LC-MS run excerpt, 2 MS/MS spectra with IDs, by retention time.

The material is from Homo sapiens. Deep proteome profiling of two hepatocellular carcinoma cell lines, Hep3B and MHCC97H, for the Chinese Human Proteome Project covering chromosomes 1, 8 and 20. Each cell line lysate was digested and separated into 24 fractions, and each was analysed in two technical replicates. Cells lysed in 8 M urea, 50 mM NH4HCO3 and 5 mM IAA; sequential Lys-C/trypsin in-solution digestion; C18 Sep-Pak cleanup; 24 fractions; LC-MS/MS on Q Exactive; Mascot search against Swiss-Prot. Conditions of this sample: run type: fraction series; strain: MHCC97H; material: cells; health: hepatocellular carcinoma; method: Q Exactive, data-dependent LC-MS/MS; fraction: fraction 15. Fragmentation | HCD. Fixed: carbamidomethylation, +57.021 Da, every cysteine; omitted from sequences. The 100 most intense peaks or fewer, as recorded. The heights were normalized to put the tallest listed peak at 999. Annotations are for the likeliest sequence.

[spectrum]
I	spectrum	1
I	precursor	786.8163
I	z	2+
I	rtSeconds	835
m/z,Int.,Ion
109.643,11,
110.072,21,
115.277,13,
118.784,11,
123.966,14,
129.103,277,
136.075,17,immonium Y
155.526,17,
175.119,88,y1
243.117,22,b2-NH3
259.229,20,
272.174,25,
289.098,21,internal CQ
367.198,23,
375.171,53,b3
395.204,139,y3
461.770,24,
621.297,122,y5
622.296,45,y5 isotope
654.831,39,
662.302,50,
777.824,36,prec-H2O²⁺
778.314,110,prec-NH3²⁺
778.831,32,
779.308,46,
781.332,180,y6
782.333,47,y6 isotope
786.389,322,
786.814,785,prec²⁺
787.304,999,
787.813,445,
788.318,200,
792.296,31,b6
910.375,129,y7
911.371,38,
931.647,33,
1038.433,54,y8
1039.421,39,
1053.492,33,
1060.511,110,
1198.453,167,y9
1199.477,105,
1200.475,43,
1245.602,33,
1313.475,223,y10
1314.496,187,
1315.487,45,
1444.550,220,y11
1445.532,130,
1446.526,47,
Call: KMDCQECPEGYR [99%]
Chemical formula: C62H97N19O23S3
Monoisotopic mass: 1571.6167 Da
Share of listed intensity explained: 42%
Protein: Filamin-A (FLNA, P21333)
Order not shown by the fragments: P8-E9, G10-Y11

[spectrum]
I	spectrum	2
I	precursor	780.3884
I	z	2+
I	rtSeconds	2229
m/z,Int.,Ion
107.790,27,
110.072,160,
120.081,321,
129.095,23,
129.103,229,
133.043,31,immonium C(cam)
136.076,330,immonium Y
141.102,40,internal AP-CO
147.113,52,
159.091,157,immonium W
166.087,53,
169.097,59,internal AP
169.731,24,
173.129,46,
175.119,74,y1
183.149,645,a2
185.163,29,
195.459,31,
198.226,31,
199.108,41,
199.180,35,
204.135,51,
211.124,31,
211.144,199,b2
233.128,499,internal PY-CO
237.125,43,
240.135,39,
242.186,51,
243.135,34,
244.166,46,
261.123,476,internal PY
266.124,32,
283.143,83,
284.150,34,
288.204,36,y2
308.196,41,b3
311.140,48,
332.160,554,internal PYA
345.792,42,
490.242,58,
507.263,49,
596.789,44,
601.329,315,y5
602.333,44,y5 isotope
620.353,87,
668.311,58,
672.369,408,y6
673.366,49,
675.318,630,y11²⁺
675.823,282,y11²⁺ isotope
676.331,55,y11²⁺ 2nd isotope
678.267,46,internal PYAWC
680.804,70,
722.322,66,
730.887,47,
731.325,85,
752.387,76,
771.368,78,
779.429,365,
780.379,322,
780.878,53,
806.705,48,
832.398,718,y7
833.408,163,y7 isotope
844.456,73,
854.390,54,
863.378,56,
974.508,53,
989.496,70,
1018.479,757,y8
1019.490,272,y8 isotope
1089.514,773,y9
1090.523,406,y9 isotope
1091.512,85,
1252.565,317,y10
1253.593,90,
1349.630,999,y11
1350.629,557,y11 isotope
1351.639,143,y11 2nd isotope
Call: PIPYAWCAPESLR [99%]
Chemical formula: C72H106N18O19S
Monoisotopic mass: 1558.7602 Da
Share of listed intensity explained: 73%
Protein: Non-receptor tyrosine-protein kinase TNK1 (TNK1, Q13470)
Order not shown by the fragments: P1-I2, P9-S11